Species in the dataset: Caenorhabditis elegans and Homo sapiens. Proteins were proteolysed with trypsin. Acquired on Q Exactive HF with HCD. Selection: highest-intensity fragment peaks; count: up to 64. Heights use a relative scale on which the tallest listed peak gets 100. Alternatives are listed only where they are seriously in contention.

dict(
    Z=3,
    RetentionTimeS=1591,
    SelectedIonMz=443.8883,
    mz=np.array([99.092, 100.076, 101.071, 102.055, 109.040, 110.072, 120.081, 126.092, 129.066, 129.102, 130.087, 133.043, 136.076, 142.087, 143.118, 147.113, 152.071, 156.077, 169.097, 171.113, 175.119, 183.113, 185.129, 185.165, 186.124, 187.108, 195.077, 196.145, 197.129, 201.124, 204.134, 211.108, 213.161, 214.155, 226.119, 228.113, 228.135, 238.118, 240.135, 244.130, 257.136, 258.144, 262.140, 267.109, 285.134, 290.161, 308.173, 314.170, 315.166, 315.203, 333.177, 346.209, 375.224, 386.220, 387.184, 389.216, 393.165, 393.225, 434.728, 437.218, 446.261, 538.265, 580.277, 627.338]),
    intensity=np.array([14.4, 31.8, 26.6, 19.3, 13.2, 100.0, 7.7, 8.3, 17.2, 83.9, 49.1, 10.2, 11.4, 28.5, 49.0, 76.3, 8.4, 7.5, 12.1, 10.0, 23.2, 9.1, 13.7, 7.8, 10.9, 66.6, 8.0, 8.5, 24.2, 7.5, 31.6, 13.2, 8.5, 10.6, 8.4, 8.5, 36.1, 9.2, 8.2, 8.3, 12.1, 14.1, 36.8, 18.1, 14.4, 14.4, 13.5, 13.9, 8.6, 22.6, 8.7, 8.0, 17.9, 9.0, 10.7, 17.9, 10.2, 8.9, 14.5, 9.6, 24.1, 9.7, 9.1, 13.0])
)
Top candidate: GLHETC(cam)K(cm)ALDK
How sure: 75%
Competing matches: another sequence or form, 25%
Peaks accounted for: 110.072 imm H; 129.102 y1-H2O; 147.113 y1; 130.087 y1-NH3; 143.118 a2; 262.140 y2; 446.261 y4; 102.055 imm E; 375.224 y3; 290.161 b3-H2O; 308.173 b3; 387.184 y9^3; 133.043 imm C(cam); 171.113 b2; 538.265 b5; 437.218 b4; 580.277 y9^2; 244.130 y2-H2O